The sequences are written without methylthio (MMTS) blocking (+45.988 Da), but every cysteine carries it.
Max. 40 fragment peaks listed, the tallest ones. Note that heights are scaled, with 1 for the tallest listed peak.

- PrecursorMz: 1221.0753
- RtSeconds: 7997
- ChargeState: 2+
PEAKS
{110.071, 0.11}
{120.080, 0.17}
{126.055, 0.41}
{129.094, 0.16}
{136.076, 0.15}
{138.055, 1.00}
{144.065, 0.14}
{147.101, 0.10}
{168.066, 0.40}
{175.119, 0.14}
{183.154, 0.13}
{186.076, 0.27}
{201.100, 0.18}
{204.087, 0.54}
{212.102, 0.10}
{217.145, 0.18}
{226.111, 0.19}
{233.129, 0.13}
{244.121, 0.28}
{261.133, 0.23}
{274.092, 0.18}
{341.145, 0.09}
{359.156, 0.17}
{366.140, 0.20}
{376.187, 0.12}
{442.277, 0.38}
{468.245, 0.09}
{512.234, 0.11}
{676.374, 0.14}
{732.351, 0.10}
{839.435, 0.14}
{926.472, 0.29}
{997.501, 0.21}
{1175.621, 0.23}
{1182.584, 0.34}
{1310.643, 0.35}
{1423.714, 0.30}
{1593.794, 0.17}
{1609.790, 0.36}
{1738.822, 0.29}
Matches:
  AEASSEGAEWLQNAASYSFPVAR, high, 99%
Theoretical neutral mass: 2440.1295 Da
Precursor error: +2.7 ppm
Cleavages seen: 12 of 22
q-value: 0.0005
Residues the ladder does not order: A1-S4, S5-A8, N13-A14, S18-F19, P20-A22
Peak labels:
120.080,Imm-F
136.076,Imm-Y
175.119,y1
341.145,b4-H2O
359.156,b4
442.277,y4
676.374,y6
839.435,y7
926.472,y8
997.501,y9
1182.584,y11
1310.643,y12
1423.714,y13
1609.790,y14
1738.822,y15

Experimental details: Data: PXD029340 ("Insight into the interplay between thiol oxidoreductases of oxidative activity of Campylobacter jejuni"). Species sampled: Campylobacter jejuni subsp. jejuni 81116. Protein digestion was performed with trypsin. Recorded on Q Exactive.